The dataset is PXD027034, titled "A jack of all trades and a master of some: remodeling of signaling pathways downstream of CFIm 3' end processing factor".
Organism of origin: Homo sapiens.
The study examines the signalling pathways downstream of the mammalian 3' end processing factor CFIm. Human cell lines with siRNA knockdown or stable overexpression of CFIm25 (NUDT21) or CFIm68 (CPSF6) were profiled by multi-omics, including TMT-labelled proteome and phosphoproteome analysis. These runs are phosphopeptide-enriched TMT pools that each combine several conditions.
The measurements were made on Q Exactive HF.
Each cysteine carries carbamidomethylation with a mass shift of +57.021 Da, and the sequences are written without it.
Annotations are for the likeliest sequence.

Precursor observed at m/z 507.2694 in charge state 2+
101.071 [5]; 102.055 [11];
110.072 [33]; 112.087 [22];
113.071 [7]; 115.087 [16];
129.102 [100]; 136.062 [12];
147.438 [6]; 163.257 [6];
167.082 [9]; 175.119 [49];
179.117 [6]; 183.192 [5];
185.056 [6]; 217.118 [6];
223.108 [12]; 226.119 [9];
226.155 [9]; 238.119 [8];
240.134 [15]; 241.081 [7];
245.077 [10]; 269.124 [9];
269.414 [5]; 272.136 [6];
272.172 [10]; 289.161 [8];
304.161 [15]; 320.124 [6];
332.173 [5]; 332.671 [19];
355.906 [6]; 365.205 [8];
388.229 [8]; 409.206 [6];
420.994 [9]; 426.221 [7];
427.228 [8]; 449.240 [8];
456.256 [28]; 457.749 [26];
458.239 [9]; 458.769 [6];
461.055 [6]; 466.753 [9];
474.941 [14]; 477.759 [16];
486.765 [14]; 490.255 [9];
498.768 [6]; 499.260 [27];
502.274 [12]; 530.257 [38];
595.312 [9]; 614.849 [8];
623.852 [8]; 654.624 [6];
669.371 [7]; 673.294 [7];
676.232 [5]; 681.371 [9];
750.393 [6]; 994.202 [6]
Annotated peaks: none
Assignment: no peptide assigned